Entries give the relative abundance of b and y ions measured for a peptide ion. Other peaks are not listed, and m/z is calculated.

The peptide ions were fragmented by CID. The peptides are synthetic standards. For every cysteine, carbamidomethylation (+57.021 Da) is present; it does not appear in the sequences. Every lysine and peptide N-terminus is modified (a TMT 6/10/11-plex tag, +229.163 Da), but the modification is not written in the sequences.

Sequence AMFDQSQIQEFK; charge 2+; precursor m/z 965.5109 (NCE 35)
picco 301.207: 8 = b1
picco 376.276: 28 = y1
picco 432.248: 9 = b2
picco 523.344: 29 = y2
picco 579.316: 7 = b3
picco 618.843: 1 = y8 2+
picco 652.387: 17 = y3
picco 676.356: 1 = y9 2+
picco 694.343: 100 = b4
picco 780.445: 31 = y4
picco 815.411: 1 = y11 2+
picco 822.402: 14 = b5
picco 893.529: 23 = y5
picco 909.434: 17 = b6
picco 1021.588: 6 = y6
picco 1037.492: 19 = b7
picco 1108.620: 15 = y7
picco 1150.576: 23 = b8
picco 1236.679: 61 = y8
picco 1278.635: 16 = b9
picco 1351.706: 13 = y9
picco 1407.678: 21 = b10
picco 1498.774: 13 = y10
picco 1554.746: 13 = b11
picco 1629.814: 7 = y11

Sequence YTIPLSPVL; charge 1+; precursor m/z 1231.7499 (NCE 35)
picco 393.234: 9 = b1
picco 415.255: 1 = y4
picco 494.281: 35 = b2
picco 607.365: 100 = b3
picco 625.392: 16 = y6
picco 704.418: 6 = b4
picco 738.476: 3 = y7
picco 817.502: 38 = b5
picco 904.534: 95 = b6
picco 1001.587: 1 = b7
picco 1100.655: 33 = b8

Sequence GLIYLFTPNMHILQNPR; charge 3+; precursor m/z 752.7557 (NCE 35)
picco 272.172: 13 = y2
picco 287.192: 4 = b1
picco 386.215: 9 = y3
picco 400.276: 4 = b2
picco 439.254: 9 = y7 2+
picco 504.774: 9 = y8 2+
picco 513.360: 35 = b3
picco 514.273: 26 = y4
picco 561.795: 9 = y9 2+
picco 610.322: 100 = y10 2+
picco 627.357: 91 = y5
picco 660.846: 35 = y11 2+
picco 676.423: 57 = b4
picco 734.380: 35 = y12 2+
picco 740.441: 91 = y6
picco 758.913: 30 = b11 2+
picco 789.507: 61 = b5
picco 790.922: 30 = y13 2+
picco 815.455: 61 = b12 2+
picco 871.997: 17 = b13 2+
picco 877.500: 48 = y7
picco 928.996: 4 = y15 2+
picco 936.576: 78 = b6
picco 993.048: 30 = b15 2+
picco 1008.541: 13 = y8
picco 1037.623: 83 = b7
picco 1122.584: 9 = y9
picco 1219.636: 52 = y10
picco 1248.719: 4 = b9
picco 1320.684: 4 = y11
picco 1379.760: 17 = b10

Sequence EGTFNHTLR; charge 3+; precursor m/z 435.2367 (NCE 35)
picco 175.119: 20 = y1
picco 263.658: 37 = y4 2+
picco 288.203: 24 = y2
picco 320.680: 24 = y5 2+
picco 359.213: 12 = b1
picco 389.251: 100 = y3
picco 394.214: 17 = y6 2+
picco 416.234: 10 = b2
picco 444.738: 15 = y7 2+
picco 458.230: 34 = b6 2+
picco 473.249: 22 = y8 2+
picco 508.754: 32 = b7 2+
picco 517.282: 68 = b3
picco 526.310: 68 = y4
picco 565.296: 17 = b8 2+
picco 640.353: 24 = y5
picco 664.350: 41 = b4
picco 778.393: 49 = b5

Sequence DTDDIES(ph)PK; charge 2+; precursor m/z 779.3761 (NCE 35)
picco 345.197: 5 = b1
picco 376.276: 11 = y1
picco 446.245: 1 = b2
picco 473.328: 100 = y2
picco 561.272: 21 = b3
picco 607.281: 1 = y8 2+
picco 640.327: 5 = y3
picco 676.299: 30 = b4
picco 789.383: 4 = b5
picco 882.453: 9 = y5
picco 918.425: 15 = b6
picco 997.480: 7 = y6
picco 1085.424: 2 = b7
picco 1213.555: 3 = y8